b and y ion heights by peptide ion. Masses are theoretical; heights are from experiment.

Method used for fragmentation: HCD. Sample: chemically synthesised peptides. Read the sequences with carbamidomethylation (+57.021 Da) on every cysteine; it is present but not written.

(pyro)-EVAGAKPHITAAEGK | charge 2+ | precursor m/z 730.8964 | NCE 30
147.113 110 y1
204.134 579 y2
282.145 190 b3
333.177 210 y3
339.166 739 b4
386.709 40 b8++
404.214 200 y4
410.203 290 b5
413.725 10 y8++
443.251 30 b9++
462.251 50 y9++
475.251 150 y5
493.775 90 b10++
526.298 140 y10++
529.293 180 b11++
538.298 40 b6
561.817 30 y11++
564.812 160 b12++
576.299 290 y6
590.328 110 y12++
625.846 140 y13++
629.333 180 b13++
635.351 40 b7
657.844 100 b14++
689.383 130 y7
772.410 110 b8
826.442 80 y8
885.494 120 b9
923.495 999 y9
986.542 60 b10
1051.589 80 y10
1057.579 70 b11
1122.627 20 y11
1128.616 120 b12
1179.648 20 y12
1257.659 190 b13
1314.680 50 b14

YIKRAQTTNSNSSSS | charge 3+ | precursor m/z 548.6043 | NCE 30
106.050 589 y1
193.082 999 y2
277.155 230 b2
280.114 110 y3
481.775 50 b8++
538.796 470 b9++
561.351 40 b4
582.312 689 b10++
639.333 979 b11++
682.849 679 b12++
726.365 360 b13++
760.446 80 b6
769.882 80 b14++
861.494 40 b7
1076.585 70 b9

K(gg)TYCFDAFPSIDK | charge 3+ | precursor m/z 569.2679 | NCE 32
147.113 60 y1
262.140 150 y2
280.158 220 y5++
334.147 50 b4++
344.193 60 b2
353.692 30 y6++
375.224 90 y3
462.256 150 y4
465.195 50 b6++
507.256 100 b3
559.309 999 y5
667.287 260 b4
706.377 180 y6
777.414 140 y7
814.355 50 b5
892.441 70 y8
929.382 90 b6
1000.419 140 b7
1039.510 20 y9
1147.488 10 b8

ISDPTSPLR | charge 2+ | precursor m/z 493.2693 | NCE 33
175.119 380 y1
201.123 160 b2
316.150 40 b3
335.698 190 y6++
385.256 80 y3
472.288 140 y4
573.336 150 y5
670.388 999 y6
785.415 220 y7
872.447 260 y8

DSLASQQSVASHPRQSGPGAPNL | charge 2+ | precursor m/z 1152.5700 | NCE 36
203.066 90 b2
246.145 100 y2
316.150 300 b3
343.198 639 y3
387.187 290 b4
414.235 50 y4
474.219 100 b5
568.309 140 y6
602.278 90 b6
615.821 20 y12++
625.330 70 y7
730.337 60 b7
817.369 80 b8
840.421 30 y9
868.919 20 b17++
915.964 50 y18++
916.437 50 b9
945.956 80 b19++
959.480 60 y19++
981.475 170 b20++
994.998 40 y20++
996.522 70 y10
1051.541 30 y21++
1087.023 50 b22++
1093.575 999 y11
1211.565 60 b12
1230.634 220 y12
1317.666 200 y13
1388.703 240 y14
1487.771 60 y15
1574.803 60 y16

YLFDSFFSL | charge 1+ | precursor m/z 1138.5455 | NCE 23
277.155 160 b2
424.223 110 b3
539.250 340 b4
626.282 509 b5
773.350 999 b6
862.398 360 y7
920.419 909 b7
1007.451 470 b8

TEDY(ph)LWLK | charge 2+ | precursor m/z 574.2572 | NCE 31
147.113 250 y1
231.098 300 b2
260.197 220 y2
346.124 60 b3
446.276 230 y3
459.212 10 y6++
523.733 10 y7++
559.360 110 y4
589.154 60 b4
702.238 40 b5
802.390 170 y5
888.318 10 b6
917.417 999 y6
1001.402 10 b7
1046.459 80 y7

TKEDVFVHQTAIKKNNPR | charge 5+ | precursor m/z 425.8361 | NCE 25
136.589 10 y2++
230.150 60 b2
237.613 80 b4++
272.172 40 y2
287.148 20 b5++
314.680 40 y5++
359.193 20 b3
360.682 10 b6++
378.727 100 y6++
386.215 10 y3
435.269 110 y7++
436.249 759 y11+++
469.272 709 y12+++
470.788 40 y8++
474.219 340 b4
500.258 60 y4
518.295 999 y13+++
521.312 60 y9++
551.318 60 y14+++
573.288 140 b5
585.341 110 y10++
589.660 20 y15+++
593.299 20 b10++
628.353 40 y5
653.871 120 y11++
703.405 10 y12++
720.356 30 b6
756.448 10 y6

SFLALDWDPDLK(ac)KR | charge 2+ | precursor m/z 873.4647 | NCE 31
175.119 70 y1
235.108 350 b2
303.214 40 y2
348.192 430 b3
419.229 270 b4
473.319 40 y3
532.313 40 b5
550.298 40 y8++
586.404 160 y4
607.812 40 y9++
647.340 50 b6
664.354 80 y10++
699.872 80 y11++
701.430 20 y5
756.414 70 y12++
798.483 999 y6
833.419 20 b7
913.510 220 y7
948.446 10 b8
1099.589 280 y8
1214.616 400 y9
1327.700 200 y10
1398.738 130 y11
1511.822 20 y12

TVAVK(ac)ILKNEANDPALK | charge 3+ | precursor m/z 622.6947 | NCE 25
147.113 30 y1
201.123 300 b2
260.197 20 y2
272.160 100 b3
371.229 30 b4
428.287 160 y4
448.302 20 b8++
505.324 30 b9++
541.334 30 b5
543.314 20 y5
550.291 70 y10++
569.845 30 b10++
606.833 40 y11++
654.419 30 b6
657.357 100 y6
663.375 70 y12++
728.394 80 y7
748.428 170 y13++
767.503 30 b7
797.962 140 y14++
833.480 999 y15++
857.436 20 y8
883.015 20 y16++
971.479 90 y9
1009.640 20 b9

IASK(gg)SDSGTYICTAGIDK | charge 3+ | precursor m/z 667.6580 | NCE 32
147.113 90 y1
185.128 200 b2
262.140 210 y2
272.160 10 b3
375.224 60 y3
382.684 40 y7++
432.245 260 y4
439.226 30 y8++
503.282 230 y5
604.330 370 y6
716.357 40 b6
764.361 999 y7
785.364 30 b14++
803.389 40 b7
860.411 50 b8
877.445 509 y8
908.923 20 y16++
944.441 70 y17++
961.458 160 b9
1040.508 200 y9
1124.522 140 b10
1141.556 40 y10
1198.577 30 y11
1285.609 30 y12
1400.636 20 y13
1487.668 80 y14

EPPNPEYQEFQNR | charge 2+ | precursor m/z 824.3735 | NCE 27
175.119 40 y1
227.103 190 b2
289.162 110 y2
324.155 20 b3
417.220 130 y3
438.198 100 b4
564.289 200 y4
605.778 619 y9++
662.799 40 y10++
693.331 200 y5
711.326 330 y11++
759.852 470 y12++
821.390 330 y6
827.357 10 b7
984.453 400 y7
1113.496 100 y8
1210.549 999 y9
1324.592 90 y10
1421.644 330 y11

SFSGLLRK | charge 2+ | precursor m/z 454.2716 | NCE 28
147.113 84 y1
235.108 310 b2
293.705 14 y5++
303.214 28 y2
322.140 42 b3
337.221 267 y6++
410.756 155 y7++
416.298 98 y3
529.382 42 y4
586.404 253 y5
605.329 84 b6
673.436 999 y6
761.430 14 b7